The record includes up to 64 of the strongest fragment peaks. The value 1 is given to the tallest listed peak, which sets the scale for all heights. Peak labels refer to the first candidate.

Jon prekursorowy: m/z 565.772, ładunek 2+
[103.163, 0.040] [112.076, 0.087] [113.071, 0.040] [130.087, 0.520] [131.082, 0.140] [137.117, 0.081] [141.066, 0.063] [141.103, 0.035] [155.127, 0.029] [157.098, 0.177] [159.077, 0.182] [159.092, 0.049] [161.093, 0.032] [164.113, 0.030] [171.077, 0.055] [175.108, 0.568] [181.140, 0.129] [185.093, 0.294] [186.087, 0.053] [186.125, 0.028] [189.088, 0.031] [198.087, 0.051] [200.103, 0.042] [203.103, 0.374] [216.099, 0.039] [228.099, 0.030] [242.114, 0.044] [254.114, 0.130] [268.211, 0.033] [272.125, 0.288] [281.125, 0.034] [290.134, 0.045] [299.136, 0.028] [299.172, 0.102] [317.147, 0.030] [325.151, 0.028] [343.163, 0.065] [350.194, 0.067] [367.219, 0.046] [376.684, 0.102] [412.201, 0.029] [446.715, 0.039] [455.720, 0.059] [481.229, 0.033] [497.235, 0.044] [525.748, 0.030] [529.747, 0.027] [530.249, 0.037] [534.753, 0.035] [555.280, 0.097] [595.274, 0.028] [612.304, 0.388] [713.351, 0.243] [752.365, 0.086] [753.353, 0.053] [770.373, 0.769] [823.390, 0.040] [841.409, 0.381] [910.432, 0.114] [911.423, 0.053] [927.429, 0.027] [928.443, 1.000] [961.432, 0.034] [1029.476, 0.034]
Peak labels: y9+ 928.443, y7+ 770.373, a2+ 175.108, y5+ 612.304, y8+ 841.409, b2+ 203.103, b2-H2O+ 185.093, b3-H2O+ 272.125, y6+ 713.351, int(SA) 159.077, int(SA-CO) 131.082, y1+ 181.140, y9-H2O+ 910.432, y7-H2O++ 376.684, y4+ 555.280, y7-H2O+ 752.365, y2-NH3+ 350.194, b4-H2O+ 343.163, int(SA-H2O) 141.066, y9-H2O++ 455.720, int(TS-H2O) 171.077, y9-NH3+ 911.423, y7-NH3+ 753.353, int(SAG-H2O) 198.087, imm. W 159.092, y2+ 367.219, b3+ 290.134, int(SAG) 216.099, y3-NH3+ 481.229, int(TS-CO) 161.093, int(TS) 189.088, int(TSAG) 317.147, y1-NH3+ 164.113, y8-H2O++ 412.201, y5-NH3+ 595.274
Match: TTSAGTGGMWR[Label:13C(6)] (99%)
Elemental formula: C40[13C]6H73N15O16S
Calculated mass: 1129.5282 Da
Bonds covered: 8 of 10
Taxon: Homo sapiens
Measured neutral mass: 1129.529 Da

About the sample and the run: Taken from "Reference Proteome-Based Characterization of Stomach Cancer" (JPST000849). Taxonomy: Homo sapiens. The protein sample was treated with trypsin for digestion. Spectra from Q Exactive, fragmentation method HCD.